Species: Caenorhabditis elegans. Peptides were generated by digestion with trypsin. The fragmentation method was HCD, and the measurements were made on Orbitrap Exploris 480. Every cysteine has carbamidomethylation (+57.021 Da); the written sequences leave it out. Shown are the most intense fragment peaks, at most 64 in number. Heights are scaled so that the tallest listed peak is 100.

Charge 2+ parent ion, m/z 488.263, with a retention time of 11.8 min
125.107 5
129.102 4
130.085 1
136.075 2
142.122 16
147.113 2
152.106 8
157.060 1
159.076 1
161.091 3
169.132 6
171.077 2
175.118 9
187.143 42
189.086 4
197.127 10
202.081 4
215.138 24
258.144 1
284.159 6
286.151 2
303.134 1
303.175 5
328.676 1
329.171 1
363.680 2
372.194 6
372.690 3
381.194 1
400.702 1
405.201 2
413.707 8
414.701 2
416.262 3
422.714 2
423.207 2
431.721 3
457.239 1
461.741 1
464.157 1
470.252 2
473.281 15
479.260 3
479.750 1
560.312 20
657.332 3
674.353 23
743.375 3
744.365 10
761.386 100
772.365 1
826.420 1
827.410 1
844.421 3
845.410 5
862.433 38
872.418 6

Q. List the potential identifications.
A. LTSNSGLQR [confident, 99%]

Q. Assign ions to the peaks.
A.
161.091 → internal-TS-28
171.077 → internal-TS-18
175.118 → y(1)
187.143 → a(2)
189.086 → internal-TS
197.127 → b(2)-18
202.081 → internal-SN
215.138 → b(2)
258.144 → internal-SGL
284.159 → b(3)-18
286.151 → y(2)-17
303.175 → y(2)
328.676 → y(6)-18(2+)
329.171 → y(6)-17(2+)
372.194 → y(7)-18(2+)
381.194 → y(7)(2+)
416.262 → y(3)
422.714 → y(8)-18(2+)
423.207 → y(8)-17(2+)
431.721 → y(8)(2+)
473.281 → y(4)
479.260 → parent-18(2+)
479.750 → parent-17(2+)
560.312 → y(5)
657.332 → y(6)-17
674.353 → y(6)
743.375 → y(7)-18
744.365 → y(7)-17
761.386 → y(7)
844.421 → y(8)-18
845.410 → y(8)-17
862.433 → y(8)

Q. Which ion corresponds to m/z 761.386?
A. The ion y(7) gives the peak at m/z 761.386; it corresponds to the last 7 residues (SNSGLQR), charge 1+.

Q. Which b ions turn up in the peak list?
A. b2.

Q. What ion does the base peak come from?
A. It is y(7) at m/z 761.386: the last 7 residues (SNSGLQR), charge 1+.

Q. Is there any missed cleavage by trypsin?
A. Count: 0.